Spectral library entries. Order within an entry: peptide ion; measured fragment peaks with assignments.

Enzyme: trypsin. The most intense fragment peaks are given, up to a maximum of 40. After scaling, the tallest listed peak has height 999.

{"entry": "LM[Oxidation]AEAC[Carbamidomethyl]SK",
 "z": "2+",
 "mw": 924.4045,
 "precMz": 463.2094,
 "ms2": [[110.072, 50], [129.102, 221, "y1-H2O"], [130.086, 50, "y1-NH3"], [147.113, 83, "y1"], [149.045, 44], [167.055, 43], [169.133, 61], [180.102, 568], [197.129, 136, "b2-CH4SO"], [215.447, 453], [234.145, 133, "y2"], [244.100, 47], [261.127, 63, "b2"], [281.703, 48], [342.019, 90], [358.675, 44], [359.028, 361], [360.028, 999], [374.668, 204], [394.175, 142, "y3"], [430.090, 317], [431.211, 88, "prec-CH4SO++"], [445.816, 59], [465.214, 172, "y4"], [594.256, 68, "y5"], [665.293, 497, "y6"], [812.327, 79, "y7"]]}
ID confidence: high

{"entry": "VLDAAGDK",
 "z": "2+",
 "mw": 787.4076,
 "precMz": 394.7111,
 "ms2": [[110.071, 341], [120.081, 365], [129.066, 81, "internal AG"], [129.102, 832, "y1-H2O"], [130.086, 538, "y1-NH3"], [136.076, 195], [141.066, 65], [147.112, 502, "y1"], [175.119, 281], [185.128, 74], [185.164, 896, "a2"], [187.071, 210, "internal DA"], [199.181, 182], [201.123, 89, "internal LD-CO"], [213.159, 216, "b2"], [216.339, 72], [216.357, 228], [216.369, 164], [216.379, 110], [229.118, 209, "internal LD"], [260.197, 60], [262.138, 355, "y2"], [262.153, 76], [284.171, 79], [315.129, 96, "internal DAAG"], [319.160, 409, "y3"], [329.193, 69], [390.197, 238, "y4"], [432.255, 79], [461.234, 367, "y5"], [500.283, 77], [528.276, 381], [548.230, 71], [560.260, 252], [563.229, 90], [576.260, 999, "y6"], [589.301, 84], [613.367, 68], [675.287, 170], [689.345, 415, "y7"]]}
ID confidence: high

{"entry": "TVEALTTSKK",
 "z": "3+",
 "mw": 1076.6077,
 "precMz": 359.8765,
 "ms2": [[101.071, 86], [102.055, 117, "immonium E"], [120.081, 90], [128.107, 95], [129.102, 591, "y1-H2O"], [130.086, 239, "y1-NH3"], [136.076, 121], [147.112, 430, "y1"], [155.081, 106], [155.118, 73], [157.097, 73], [157.133, 75], [158.092, 74], [173.092, 146, "internal EA-CO"], [173.128, 999, "a2"], [175.119, 299], [183.076, 63, "internal EA-H2O"], [185.092, 80], [187.144, 142, "internal LT-CO"], [189.087, 110, "internal TS"], [199.180, 113], [200.139, 40], [201.087, 72, "internal EA"], [201.123, 295, "b2"], [215.139, 114, "internal LT"], [216.134, 102, "internal SK"], [216.675, 129], [229.118, 85, "internal VE"], [262.139, 44], [275.207, 86, "y2"], [362.240, 79, "y3"], [420.201, 133], [430.247, 79, "y8-H2O++"], [463.286, 174, "y4"], [502.298, 193], [533.286, 154], [564.333, 289, "y5"], [604.329, 170], [677.417, 118, "y6"], [748.454, 113, "y7"]]}
ID confidence: high

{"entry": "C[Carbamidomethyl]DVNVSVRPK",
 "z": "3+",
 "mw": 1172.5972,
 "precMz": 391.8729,
 "ms2": [[101.071, 82], [110.072, 98], [120.081, 84], [129.066, 57], [129.102, 166, "y1-H2O"], [130.065, 56], [130.086, 66, "y1-NH3"], [133.043, 72, "a1"], [136.076, 160], [147.113, 114, "y1"], [149.023, 999], [167.034, 139], [170.060, 59], [175.119, 85], [185.056, 44], [186.123, 101], [187.108, 120], [187.144, 201], [214.118, 53], [216.286, 49], [216.300, 55], [230.059, 68], [244.166, 93, "y2"], [276.065, 161, "b2"], [343.208, 68, "internal SVR"], [347.138, 57, "a3"], [375.133, 130, "b3"], [400.267, 65, "y3"], [408.737, 59], [409.239, 136], [458.272, 75], [465.279, 56], [465.781, 137], [489.176, 114, "b4"], [499.335, 196, "y4"], [550.834, 66], [567.296, 104], [586.367, 416, "y5"], [685.435, 77, "y6"], [799.474, 55, "y7"]]}
ID confidence: high

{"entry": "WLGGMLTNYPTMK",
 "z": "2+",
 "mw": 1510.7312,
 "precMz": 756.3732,
 "ms2": [[104.053, 52, "immonium M"], [129.102, 67, "y1-H2O"], [130.065, 154], [132.081, 65], [136.076, 63, "immonium Y"], [147.113, 99, "y1"], [159.092, 418, "immonium W"], [170.060, 78], [187.086, 121], [199.180, 61], [200.143, 221], [216.097, 52, "internal TN"], [217.137, 116], [227.154, 118], [228.134, 50, "internal LGG"], [255.149, 602], [272.175, 999, "a2"], [278.153, 81, "y2"], [283.144, 108], [300.171, 158, "b2"], [303.152, 124], [303.326, 45], [312.170, 49], [359.174, 63, "internal LGGM"], [379.201, 52, "y3"], [458.242, 95, "y4-H2O"], [476.253, 695, "y4"], [639.315, 198, "y5"], [720.301, 49], [737.328, 53], [747.860, 61, "prec-NH3++"], [753.358, 133, "y6"], [854.407, 263, "y7"], [967.490, 199, "y8"], [1098.531, 64, "y9"], [1155.553, 94, "y10"], [1164.574, 79], [1194.561, 51, "y11-H2O"], [1212.573, 790, "y11"], [1325.658, 112, "y12"]]}
ID confidence: high

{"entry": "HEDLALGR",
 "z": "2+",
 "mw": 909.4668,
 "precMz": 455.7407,
 "ms2": [[110.072, 999, "immonium H"], [113.071, 47], [120.081, 44], [129.102, 138], [130.086, 59], [136.076, 90], [143.118, 76], [147.113, 105], [158.092, 59, "y1-NH3"], [159.076, 55], [173.128, 116], [175.119, 181, "y1"], [209.103, 50], [214.119, 60], [215.113, 48, "y2-NH3"], [216.481, 62], [221.103, 51], [237.134, 50], [239.114, 207, "a2"], [244.166, 45], [249.098, 98, "b2-H2O"], [267.109, 217, "b2"], [300.155, 64, "internal DLA"], [308.159, 48], [326.170, 49], [328.198, 48, "y3-NH3"], [338.181, 46], [345.225, 47, "y3"], [356.211, 174], [364.126, 56, "b3-H2O"], [382.135, 67, "b3"], [416.262, 87, "y4"], [475.287, 56], [529.346, 352, "y5"], [566.255, 46, "b5"], [574.356, 85], [644.372, 502, "y6"], [711.412, 70], [755.403, 44, "y7-H2O"], [773.415, 570, "y7"]]}
ID confidence: high